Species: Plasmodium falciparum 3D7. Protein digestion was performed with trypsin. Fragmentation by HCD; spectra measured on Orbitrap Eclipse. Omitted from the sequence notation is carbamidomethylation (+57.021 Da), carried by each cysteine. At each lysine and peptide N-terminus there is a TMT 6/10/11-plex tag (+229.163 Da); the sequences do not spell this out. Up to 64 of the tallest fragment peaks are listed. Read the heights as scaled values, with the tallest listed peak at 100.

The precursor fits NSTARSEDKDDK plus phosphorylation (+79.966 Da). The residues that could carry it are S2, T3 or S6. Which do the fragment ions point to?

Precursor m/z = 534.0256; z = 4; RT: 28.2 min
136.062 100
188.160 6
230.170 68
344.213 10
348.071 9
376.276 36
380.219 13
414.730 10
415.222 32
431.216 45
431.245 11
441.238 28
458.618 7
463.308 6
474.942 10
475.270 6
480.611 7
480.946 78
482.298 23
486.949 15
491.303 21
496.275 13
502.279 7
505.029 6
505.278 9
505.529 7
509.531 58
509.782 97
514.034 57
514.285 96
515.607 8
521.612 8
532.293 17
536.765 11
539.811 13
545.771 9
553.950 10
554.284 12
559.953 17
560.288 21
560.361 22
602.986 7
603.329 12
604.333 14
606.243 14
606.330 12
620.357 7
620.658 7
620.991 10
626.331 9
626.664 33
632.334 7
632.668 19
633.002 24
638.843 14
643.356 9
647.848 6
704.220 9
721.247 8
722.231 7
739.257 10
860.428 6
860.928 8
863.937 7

The peptide is NSTARS[Phospho]EDKDDK, with the modification on S6. b5++ at 380.219, b3+ at 532.293 and b4+ at 603.329 can be explained by S6 but not by T3. Placement on S6 fits b5++ at 380.219, b3+ at 532.293 and b4+ at 603.329; placement on S2 does not.

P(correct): 99%
Identified fragments:
whole tag: 230.17
b1+: 344.21
y1+: 376.28
b5++: 380.22
b6-H3PO4++: 414.73
b2+: 431.25
y4++: 482.30
y2+: 491.30
parent-H3PO4++++: 509.53
parent-H3PO4++++ isotope: 509.78
b3-H2O+: 514.29
b3+: 532.29
b8-H3PO4++: 536.77
y5++: 539.81
b4+: 603.33
y6++: 604.33
y3+: 606.33
y7-H3PO4++: 638.84